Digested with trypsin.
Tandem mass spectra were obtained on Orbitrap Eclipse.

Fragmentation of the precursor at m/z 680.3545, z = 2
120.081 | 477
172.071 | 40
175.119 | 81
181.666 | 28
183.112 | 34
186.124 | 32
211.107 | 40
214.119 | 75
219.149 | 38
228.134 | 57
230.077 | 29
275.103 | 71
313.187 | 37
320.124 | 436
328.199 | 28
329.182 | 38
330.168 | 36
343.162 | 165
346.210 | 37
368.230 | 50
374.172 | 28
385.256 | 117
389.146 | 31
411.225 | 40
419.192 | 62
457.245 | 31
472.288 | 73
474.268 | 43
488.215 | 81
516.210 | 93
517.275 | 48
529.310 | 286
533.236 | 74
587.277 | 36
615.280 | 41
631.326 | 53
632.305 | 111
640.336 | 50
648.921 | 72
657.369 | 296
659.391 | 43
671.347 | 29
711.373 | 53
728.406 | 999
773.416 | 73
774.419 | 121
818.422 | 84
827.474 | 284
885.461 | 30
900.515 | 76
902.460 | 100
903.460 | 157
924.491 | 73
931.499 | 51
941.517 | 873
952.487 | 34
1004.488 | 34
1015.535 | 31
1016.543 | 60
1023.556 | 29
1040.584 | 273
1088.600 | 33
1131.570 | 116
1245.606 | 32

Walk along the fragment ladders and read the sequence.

The precursor appears at m/z 680.3545 with charge 2+; its neutral mass is 1358.694 Da.

Take water plus a proton (19.018) as the start and read the y series from the C-terminus:
y1 175.119: +156.101 = R
y3 385.256: +210.137 = a mass that would fit L/I + P
y4 472.288: +87.032 = S
y5 529.310: +57.022 = G
y6 657.369: +128.059 = Q
y7 728.406: +71.037 = A
y8 827.474: +99.068 = V
y9 941.517: +114.043 = N
y10 1040.584: +99.067 = V
Remaining mass between the last y ion and MH+: 319.12 = a gap of unknown composition

b series (read from the N-terminus; start 1.007, a proton):
b(n) 320.124: +319.117 = a gap of unknown composition
b(n) 419.192: +99.068 = V
b(n) 533.236: +114.044 = N
b(n) 632.305: +99.069 = V

What the steps support is {319.117}VNVAQGS{210.137}R; they leave the rest open.

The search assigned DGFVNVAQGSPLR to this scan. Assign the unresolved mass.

319.117 Da is DGF, whose residues add up to 319.117.
210.137 Da is PL, whose residues add up to 210.137.
Its calculated mass is 1358.694 Da, and the precursor gives 1358.694.

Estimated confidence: 0.99
Assigned peaks:
728.406: y7
941.517: y9
120.081: immonium F
320.124: b3
657.369: y6
529.310: y5
827.474: y8
1040.584: y10
385.256: y3
632.305: b6
516.210: b5-NH3
175.119: y1
214.119: internal-VN
533.236: b5
472.288: y4
924.491: y9-NH3
419.192: b4
711.373: y7-NH3
640.336: y6-NH3
368.230: y3-NH3
615.280: b6-NH3
313.187: internal-VNV
186.124: internal-VN-CO
1023.556: y10-NH3
671.347: parent-H2O++
Likely also present: LNDLEDALQQAK (2+), giving b2 228.134, b3 343.162, y3 346.210, y4 474.268, y7 773.416, y8 902.460